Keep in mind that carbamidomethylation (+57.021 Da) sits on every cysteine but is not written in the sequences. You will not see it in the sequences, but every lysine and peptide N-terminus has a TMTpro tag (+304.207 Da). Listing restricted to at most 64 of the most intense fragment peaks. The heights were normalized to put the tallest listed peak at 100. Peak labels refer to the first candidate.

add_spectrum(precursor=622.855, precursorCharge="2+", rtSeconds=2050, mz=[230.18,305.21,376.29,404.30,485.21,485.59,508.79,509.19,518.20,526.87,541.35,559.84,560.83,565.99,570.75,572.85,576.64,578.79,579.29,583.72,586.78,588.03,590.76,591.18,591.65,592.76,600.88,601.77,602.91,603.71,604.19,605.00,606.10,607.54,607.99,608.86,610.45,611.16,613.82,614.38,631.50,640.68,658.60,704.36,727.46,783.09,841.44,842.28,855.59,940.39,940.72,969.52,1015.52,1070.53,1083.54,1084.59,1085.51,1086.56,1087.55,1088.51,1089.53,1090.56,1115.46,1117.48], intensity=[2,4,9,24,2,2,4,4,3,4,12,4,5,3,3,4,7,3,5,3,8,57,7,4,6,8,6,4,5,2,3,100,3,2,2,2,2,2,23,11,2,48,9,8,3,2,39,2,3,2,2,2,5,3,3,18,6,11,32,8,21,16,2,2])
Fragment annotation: 518.20 is y(5), 704.36 is y(7) +VS, 841.44 is y(8) +H, 404.30 is b(1) +V, 541.35 is b(2) +H, 727.46 is b(4) +VS, 855.59 is b(6) +GA, 969.52 is b(7) +N, 1070.53 is b(8) +T, 376.29 is a(1), 613.82 is prec-H2O²⁺, 842.28 is y(8) iso1
Possible peptides:
* VHVSGANTR	firm
Modified residues: only the fixed ones
Theoretical neutral mass: 1243.6958 Da
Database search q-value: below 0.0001
Organism: Streptomyces formicae
Residues the ladder does not order: V3-S4, G5-A6

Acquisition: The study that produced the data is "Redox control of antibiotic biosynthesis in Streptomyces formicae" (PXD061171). organism=Streptomyces formicae. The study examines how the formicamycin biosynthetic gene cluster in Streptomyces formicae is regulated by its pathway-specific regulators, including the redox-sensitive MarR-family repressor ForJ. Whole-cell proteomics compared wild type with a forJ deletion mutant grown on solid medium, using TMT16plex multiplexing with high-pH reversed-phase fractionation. Sample details: material: whole-cell biomass; medium: SFM agar; time: 5 days growth. Peptides were produced with trypsin as the protease. Note that the data were acquired on Orbitrap Eclipse with CID fragmentation. Fragment masses are of low resolution, good to about 0.5 m/z.